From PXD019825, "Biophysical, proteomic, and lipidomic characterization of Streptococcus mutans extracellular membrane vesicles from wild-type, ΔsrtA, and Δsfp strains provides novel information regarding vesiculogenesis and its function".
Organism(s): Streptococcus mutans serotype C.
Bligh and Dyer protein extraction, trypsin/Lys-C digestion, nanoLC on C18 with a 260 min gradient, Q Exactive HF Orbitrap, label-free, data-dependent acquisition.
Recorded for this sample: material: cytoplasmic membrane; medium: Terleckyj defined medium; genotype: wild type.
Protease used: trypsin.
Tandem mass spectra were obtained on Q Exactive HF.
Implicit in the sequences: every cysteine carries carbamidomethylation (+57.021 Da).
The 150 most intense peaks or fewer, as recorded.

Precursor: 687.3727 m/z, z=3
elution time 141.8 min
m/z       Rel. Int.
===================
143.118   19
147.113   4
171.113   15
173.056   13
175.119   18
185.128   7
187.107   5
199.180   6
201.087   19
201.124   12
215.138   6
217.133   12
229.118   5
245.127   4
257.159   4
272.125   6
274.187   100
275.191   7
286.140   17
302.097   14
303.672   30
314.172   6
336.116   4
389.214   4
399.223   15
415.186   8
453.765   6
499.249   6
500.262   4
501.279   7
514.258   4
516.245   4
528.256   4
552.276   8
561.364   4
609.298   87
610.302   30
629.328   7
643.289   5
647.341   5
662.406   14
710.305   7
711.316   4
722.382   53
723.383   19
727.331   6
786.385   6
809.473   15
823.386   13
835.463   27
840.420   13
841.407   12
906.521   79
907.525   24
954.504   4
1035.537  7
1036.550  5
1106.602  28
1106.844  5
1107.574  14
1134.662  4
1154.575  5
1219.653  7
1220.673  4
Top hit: GDELLDLGLDIPFTSTIIK
ID confidence: 90%
Modifications: none | Share of listed intensity explained: 24% | Backbone bonds with an ion: 11 of 18 | Protein: Energy-coupling factor transporter ATP-binding protein EcfA1 (ecfA1, Q8DRR9) | Residues: 232-250 | Precursor neutral mass: 2059.096 Da | Order not shown by the fragments: G1-D2, L7-L9, D10-I11, S15-I18
Identified fragments: 906.521 (y8); 907.525 (y8 isotope); 399.223 (LDLG internal); 809.473 (y7); 662.406 (y6); 302.097 (b3); 173.056 (b2); 415.186 (b4); 453.765 (y8++); 647.341 (PFTSTI internal); 1154.575 (b11); 643.289 (b6); 147.113 (y1); 528.256 (b5); 561.364 (y5); 1134.662 (y10)
Probable co-eluting peptide: AVDNVNNIIAEALIGYDVR, charge 3, m/z 687.03; its peaks: 171.113 (b2); 175.119 (y1); 274.187 (y2); 286.140 (b3); 389.214 (y3); 499.249 (b5); 552.276 (y4); 609.298 (y5); 722.382 (y6); 727.331 (b7); 835.463 (y7); 840.420 (b8); 1035.537 (y9)